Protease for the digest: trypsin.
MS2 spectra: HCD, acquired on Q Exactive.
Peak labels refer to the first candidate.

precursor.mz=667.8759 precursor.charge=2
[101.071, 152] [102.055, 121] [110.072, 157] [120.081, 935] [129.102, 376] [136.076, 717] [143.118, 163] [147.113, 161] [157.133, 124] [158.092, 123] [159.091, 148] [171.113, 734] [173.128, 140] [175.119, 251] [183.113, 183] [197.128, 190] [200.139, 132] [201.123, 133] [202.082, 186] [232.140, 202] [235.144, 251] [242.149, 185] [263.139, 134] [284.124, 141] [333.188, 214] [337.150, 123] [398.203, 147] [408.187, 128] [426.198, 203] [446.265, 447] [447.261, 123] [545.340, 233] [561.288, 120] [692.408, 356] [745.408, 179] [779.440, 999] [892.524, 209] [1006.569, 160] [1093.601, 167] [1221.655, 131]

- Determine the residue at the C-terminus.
  It is arginine (R).

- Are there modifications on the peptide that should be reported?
  Negative.

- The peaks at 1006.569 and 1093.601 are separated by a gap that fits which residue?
  A residue mass of 87.032, that of serine (S), matches the observed gap of 87.032.

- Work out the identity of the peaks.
  175.12 = y1+, 232.14 = y2+, 333.19 = y3+, 545.34 = y5+, 692.41 = y6+, 779.44 = y7+, 892.52 = y8+, 1006.57 = y9+, 1093.60 = y10+, 1221.66 = y12+, 171.11 = b2+, 242.15 = b3+, 158.09 = y1-NH3+, 426.20 = b5-NH3+, 143.12 = a2+, 173.13 = int(LS-CO), 183.11 = int(LS-H2O), 201.12 = int(LS), 202.08 = int(SN), 447.26 = int(LSFV), 120.08 = imm F

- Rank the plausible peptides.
  IGASNLSFVLTGR - 99%